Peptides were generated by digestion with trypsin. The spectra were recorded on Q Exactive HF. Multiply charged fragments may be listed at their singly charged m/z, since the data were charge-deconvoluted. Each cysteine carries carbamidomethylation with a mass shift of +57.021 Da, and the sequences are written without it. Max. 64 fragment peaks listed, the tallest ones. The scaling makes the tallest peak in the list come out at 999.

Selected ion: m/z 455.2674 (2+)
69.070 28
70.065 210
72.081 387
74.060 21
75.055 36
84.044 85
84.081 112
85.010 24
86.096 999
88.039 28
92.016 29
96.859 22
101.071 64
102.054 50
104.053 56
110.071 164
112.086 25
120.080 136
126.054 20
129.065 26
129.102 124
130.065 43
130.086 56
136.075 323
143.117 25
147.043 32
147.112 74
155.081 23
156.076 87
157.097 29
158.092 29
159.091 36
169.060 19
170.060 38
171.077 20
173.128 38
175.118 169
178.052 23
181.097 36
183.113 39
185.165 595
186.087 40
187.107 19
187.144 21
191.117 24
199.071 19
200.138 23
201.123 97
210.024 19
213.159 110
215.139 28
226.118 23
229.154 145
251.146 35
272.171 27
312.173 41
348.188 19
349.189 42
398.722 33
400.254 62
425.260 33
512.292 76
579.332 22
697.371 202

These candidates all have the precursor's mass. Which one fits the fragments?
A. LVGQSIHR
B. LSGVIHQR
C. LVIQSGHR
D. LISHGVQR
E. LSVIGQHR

Answer: A, LVGQSIHR. Matched ions (b and y): 8 for A, 3 for B, 6 for C, 2 for D and 4 for E.

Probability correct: 99%
Interpreted peaks: Imm-L/I = 86.096 | a2 = 185.165 | Imm-V = 72.081 | y6 = 697.371 | y1 = 175.118 | Imm-H = 110.071 | internal VG-CO = 129.102 | b2 = 213.159 | internal SI = 201.123 | Imm-Q-NH3 = 84.044 | y4 = 512.292 | Imm-Q = 101.071 | y6++ = 349.189 | y2 = 312.173 | internal GQ = 186.087 | internal SI-H2O = 183.113 | internal SI-CO = 173.128 | y7++ = 398.722 | y3 = 425.260 | internal VG = 157.097 | y1-NH3 = 158.092 | Imm-R-NH3 = 112.086